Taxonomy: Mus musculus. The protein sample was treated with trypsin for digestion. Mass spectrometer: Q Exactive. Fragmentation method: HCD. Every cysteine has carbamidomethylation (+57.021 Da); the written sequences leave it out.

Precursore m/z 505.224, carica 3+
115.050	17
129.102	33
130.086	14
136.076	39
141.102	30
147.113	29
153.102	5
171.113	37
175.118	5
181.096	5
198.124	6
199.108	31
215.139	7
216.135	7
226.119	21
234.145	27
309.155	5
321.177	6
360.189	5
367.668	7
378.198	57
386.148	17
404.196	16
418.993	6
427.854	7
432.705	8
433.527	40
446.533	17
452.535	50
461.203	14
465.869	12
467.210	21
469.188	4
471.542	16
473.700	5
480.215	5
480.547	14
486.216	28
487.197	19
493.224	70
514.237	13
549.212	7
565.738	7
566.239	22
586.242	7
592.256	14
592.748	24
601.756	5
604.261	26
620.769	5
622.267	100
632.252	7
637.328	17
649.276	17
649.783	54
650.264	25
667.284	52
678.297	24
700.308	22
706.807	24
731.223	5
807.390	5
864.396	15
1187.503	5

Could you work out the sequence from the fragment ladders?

The precursor m/z of 505.224 at charge 3+ translates to a neutral mass of 1512.650 Da.

y-ion series, C-terminus onward, starting at 19.018 (water plus a proton):
y1 147.113: +128.095 = K
y2 234.145: +87.032 = S
y3 321.177: +87.032 = S
y4 378.198: +57.021 = G
y5 493.224: +115.026 = D
y6 622.267: +129.043 = E
y(n) 864.396: +242.129 = a gap that fits E + L/I, or K + N (order open)
y(n) 1187.503: +323.107 = a gap that fits C(+57.02) + Y (order open)
Subtract the last y ion from the whole peptide (MH+): 326.15 = a gap, left open

b ladder, starting at 1.007 for a proton, read from the N-terminus:
b2 199.108: +198.101 = a gap that fits P + T (order open)
b4 487.197: +288.089 = a gap that fits C(+57.02) + Q (order open)
b5 650.264: +163.067 = Y

Across the two ladders, b 199.108 to the complement of y 1187.503: 128.05 = Q
Across the two ladders, b 487.197 to the complement of y 1187.503: 160.04 = C(+57.02)

What the steps support is <gap 198.101>QCY<gap 242.129>EDGSSK; they leave the rest open.

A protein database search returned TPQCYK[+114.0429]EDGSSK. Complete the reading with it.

TP accounts for the 198.101 gap (calc. 198.100).
K[+114.0429] accounts for the 242.129 gap (calc. 242.138).
The whole peptide comes to 1512.651 Da, against 1512.650 measured.

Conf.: near certain
What each peak is:
  129.102 y1-H2O
  130.086 y1-NH3
  136.076 imm. Y
  147.113 y1
  171.113 a2
  181.096 b2-H2O
  198.124 int(PQ-CO)
  199.108 b2
  216.135 y2-H2O
  226.119 int(PQ)
  234.145 y2
  309.155 b3-H2O
  321.177 y3
  360.189 y4-H2O
  378.198 y4
  386.148 int(PQC)
  432.705 y7++
  469.188 b4-H2O
  471.542 y11+++
  487.197 b4
  493.224 y5
  514.237 y8++
  549.212 int(PQCY)
  566.239 int(CYK[+114.0429])
  604.261 y6-H2O
  622.267 y6
  632.252 b5-H2O
  649.276 y10-H2O++
  650.264 b5
  706.807 y11++
  864.396 y7
  1187.503 y9